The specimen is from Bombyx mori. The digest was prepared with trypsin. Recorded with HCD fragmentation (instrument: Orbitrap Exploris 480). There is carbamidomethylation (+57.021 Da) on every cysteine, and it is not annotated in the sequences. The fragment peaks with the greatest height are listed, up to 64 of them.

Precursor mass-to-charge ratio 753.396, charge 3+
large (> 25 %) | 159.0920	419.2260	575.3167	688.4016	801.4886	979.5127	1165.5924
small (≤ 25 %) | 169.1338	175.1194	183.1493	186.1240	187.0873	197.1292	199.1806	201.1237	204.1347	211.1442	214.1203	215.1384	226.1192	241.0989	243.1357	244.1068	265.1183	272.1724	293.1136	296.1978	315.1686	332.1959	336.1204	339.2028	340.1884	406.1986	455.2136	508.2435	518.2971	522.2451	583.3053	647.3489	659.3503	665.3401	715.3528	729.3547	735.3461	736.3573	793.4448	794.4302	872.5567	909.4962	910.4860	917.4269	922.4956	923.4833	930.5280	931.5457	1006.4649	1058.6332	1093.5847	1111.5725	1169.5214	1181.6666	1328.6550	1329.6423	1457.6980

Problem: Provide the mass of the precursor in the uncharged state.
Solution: 2257.166 Da, where the mass equals 3 times (m/z − 1.00728).

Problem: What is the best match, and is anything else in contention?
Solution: KPLDEPLEGWYEIIGVSQGK
Conf.: confident, 99%

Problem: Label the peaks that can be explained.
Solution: 204.1347 = y2 +GK, 332.1959 = y3 +Q, 419.2260 = y4 +S, 518.2971 = y5 +V, 575.3167 = y6 +G, 688.4016 = y7 +I, 801.4886 = y8 +I, 930.5280 = y9 +E, 1093.5847 = y10 +Y, 583.3053 = b5, 793.4448 = b7 +PL, 922.4956 = b8 +E, 979.5127 = b9 +G, 1165.5924 = b10 +W, 1328.6550 = b11 +Y, 1457.6980 = b12 +E, 729.3547 = b12++, 186.1240 = y2-H2O, 315.1686 = y3-NH3, 183.1493 = PL-CO internal, 211.1442 = PL internal, 215.1384 = LE-CO internal, 243.1357 = LE internal, 244.1068 = GW internal, 265.1183 = YE-CO internal, 293.1136 = YE internal, 340.1884 = EPL internal, 406.1986 = YEI internal, 455.2136 = PLDE internal, 159.0920 = imm. W